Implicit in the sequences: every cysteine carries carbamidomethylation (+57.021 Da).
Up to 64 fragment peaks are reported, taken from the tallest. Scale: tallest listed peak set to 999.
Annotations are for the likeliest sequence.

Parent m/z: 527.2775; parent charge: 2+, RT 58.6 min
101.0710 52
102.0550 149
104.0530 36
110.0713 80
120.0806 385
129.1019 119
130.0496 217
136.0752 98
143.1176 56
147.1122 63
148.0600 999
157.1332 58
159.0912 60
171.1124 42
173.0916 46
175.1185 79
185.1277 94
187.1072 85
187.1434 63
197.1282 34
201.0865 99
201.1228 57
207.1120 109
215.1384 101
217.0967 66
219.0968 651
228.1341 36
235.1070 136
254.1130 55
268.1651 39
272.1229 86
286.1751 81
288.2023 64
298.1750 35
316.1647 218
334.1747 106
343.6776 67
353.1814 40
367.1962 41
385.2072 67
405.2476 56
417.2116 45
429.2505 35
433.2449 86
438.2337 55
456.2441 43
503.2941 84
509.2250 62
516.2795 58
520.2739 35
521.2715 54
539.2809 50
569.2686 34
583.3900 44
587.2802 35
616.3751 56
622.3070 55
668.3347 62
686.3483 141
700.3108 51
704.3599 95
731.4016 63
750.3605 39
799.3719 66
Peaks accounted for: y1 (148.06), y2 (219.10), immonium F (120.08), b3-18 (316.16), y1-18 (130.05), immonium E (102.06), b2 (235.11), a2 (207.11), b3 (334.17), internal TL (215.14), y2-18 (201.09), b7-18 (704.36), internal LA (185.13), b4 (433.24), internal SV (187.11), internal SVV (286.18), b2-18 (217.10), internal TL-28 (187.14), internal LA-28 (157.13), a4 (405.25), internal SVV-18 (268.17), b5 (520.27), internal TL-18 (197.13)
Putative peptide: FSVVSTTLAE (near certain)
Modifications: none | Calculated monoisotopic mass: 1052.5390 Da | Bond coverage: 6 of 9 | Protein match: Saccharopine dehydrogenase-like oxidoreductase (LOC116292468, A0A6P8HSK2) | Precursor neutral mass: 1052.540 Da | Order not fixed by the main ion series: F1-S2, T6-L8

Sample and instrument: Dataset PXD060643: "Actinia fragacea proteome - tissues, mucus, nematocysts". Organism: Actinia fragacea. Experimental condition: material: nematocysts; extract: SDT buffer protein extract, trypsin digest. The peptides result from digestion with trypsin. Instrument | Q Exactive HF.